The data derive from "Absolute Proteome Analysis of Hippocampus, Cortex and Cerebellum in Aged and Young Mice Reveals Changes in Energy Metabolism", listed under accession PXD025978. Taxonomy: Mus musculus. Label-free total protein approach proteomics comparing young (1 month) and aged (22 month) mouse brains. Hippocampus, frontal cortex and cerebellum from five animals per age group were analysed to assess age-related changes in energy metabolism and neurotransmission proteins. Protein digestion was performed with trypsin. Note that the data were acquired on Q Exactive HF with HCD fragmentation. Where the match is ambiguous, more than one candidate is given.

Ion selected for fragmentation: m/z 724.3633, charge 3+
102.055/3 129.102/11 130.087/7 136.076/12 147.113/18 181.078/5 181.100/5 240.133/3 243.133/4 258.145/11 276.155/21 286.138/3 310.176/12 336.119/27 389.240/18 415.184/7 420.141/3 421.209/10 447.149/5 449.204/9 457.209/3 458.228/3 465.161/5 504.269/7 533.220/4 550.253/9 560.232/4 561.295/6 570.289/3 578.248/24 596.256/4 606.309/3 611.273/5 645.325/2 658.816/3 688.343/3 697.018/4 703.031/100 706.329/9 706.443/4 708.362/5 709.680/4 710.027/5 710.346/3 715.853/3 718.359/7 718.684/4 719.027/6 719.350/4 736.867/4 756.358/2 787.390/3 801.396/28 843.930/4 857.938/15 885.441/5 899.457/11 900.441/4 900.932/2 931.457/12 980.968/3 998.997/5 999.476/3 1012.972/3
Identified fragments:
147.113: y1
310.176: y2
457.209: y3
570.289: y4
756.358: y6
458.228: b7++
658.816: b12++
708.362: b13++
736.867: b14++
801.396: b15++
857.938: b16++
931.457: b17++
1012.972: b18++
129.102: y1-H2O
130.087: y1-NH3
703.031: precursor-CH4SO+++
718.359: precursor-H2O+++
718.684: precursor-NH3+++
286.138: internal-VGE
102.055: imm(E)
136.076: imm(Y)
Top hit: TRMQNQRGTGSVVGELM[Oxidation]YK
Estimated confidence: 0.90
Could also be: none found
PTMs: oxidation on M17
Molecular formula: C89H151N29O30S2
Theoretical neutral mass: 2170.0623 Da
Share of listed intensity explained: 48%
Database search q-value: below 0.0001
From protein: Electrogenic aspartate/glutamate antiporter SLC25A12, mitochondrial (Slc25a12, Q8BH59)
Location: 352-370
Organism: Mus musculus
Order not fixed by the main ion series: T1-R7, G8-V12